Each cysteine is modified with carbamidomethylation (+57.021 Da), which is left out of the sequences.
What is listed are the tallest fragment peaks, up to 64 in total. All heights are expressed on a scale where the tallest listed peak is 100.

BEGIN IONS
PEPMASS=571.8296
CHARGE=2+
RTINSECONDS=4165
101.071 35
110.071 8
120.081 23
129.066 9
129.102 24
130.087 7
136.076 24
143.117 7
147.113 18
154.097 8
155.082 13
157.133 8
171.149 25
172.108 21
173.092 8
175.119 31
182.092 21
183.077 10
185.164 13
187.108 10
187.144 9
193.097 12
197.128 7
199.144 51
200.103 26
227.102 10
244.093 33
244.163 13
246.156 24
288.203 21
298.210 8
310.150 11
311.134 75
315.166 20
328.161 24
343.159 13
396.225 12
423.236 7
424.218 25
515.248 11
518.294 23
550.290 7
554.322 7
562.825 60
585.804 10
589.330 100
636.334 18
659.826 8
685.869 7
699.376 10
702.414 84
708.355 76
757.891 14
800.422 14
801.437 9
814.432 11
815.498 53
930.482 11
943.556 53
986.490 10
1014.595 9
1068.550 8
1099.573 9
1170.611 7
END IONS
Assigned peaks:
ion	m/z
a(1)	101.071
internal AT-H2O	155.082
a(2)	172.108
internal AT	173.092
y(1)	175.119
b(2)-H2O	182.092
b(2)-NH3	183.077
b(2)	200.103
y(2)	288.203
internal LIA	298.210
b(3)-H2O	310.150
b(3)-NH3	311.134
b(3)	328.161
b(4)-H2O	423.236
b(4)-NH3	424.218
y(4)	518.294
prec-H2O 2+	562.825
y(5)	589.330
y(6)	702.414
y(7)	815.498
y(8)	943.556
y(9)	1014.595
Interpretation: QAQLIATELR 0.99
Modifications: none; Formula: C49H87N15O16; Monoisotopic mass: 1141.6455 Da; Precursor error: -0.8 ppm; Share of listed intensity explained: 53%; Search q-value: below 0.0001; Measured neutral mass: 1141.645 Da; Order taken from the database: T7-E8

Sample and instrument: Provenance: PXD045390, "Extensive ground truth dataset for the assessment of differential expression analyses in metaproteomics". Digest: trypsin. Data were collected with HCD fragmentation on Orbitrap Exploris 480.